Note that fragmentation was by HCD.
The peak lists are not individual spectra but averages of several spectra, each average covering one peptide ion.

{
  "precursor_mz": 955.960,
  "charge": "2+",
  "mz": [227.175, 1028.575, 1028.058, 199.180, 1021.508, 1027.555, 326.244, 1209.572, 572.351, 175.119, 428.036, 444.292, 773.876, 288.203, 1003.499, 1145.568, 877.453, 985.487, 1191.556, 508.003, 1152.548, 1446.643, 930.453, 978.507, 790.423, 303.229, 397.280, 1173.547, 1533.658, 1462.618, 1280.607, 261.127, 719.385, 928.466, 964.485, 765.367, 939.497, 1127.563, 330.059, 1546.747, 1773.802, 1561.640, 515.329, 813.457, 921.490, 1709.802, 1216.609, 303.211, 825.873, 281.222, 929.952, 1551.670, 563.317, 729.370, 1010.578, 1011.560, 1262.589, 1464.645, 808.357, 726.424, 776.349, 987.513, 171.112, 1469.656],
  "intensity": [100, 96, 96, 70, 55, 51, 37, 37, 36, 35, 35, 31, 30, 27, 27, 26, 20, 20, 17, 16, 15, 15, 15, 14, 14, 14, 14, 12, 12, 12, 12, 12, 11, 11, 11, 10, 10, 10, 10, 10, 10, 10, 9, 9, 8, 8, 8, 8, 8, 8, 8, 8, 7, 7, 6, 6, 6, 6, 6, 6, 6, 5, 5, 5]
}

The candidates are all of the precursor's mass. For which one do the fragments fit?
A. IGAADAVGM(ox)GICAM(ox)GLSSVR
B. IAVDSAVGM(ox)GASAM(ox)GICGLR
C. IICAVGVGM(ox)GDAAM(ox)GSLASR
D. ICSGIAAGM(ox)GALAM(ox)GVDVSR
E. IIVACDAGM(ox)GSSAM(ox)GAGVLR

E, that is, IIVACDAGM(ox)GSSAM(ox)GAGVLR.

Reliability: 99%
Fragment matches: b2 at 227.18, a2 at 199.18, y11 at 1021.51, b3 at 326.24, y6 at 572.35, y1 at 175.12, y4 at 444.29, y2 at 288.20, y11-18 at 1003.50, y9 at 877.45, y8 at 790.42, b4 at 397.28, y7 at 719.39, y10 at 964.49, y5 at 515.33, y9-64 at 813.46, y8-64 at 726.42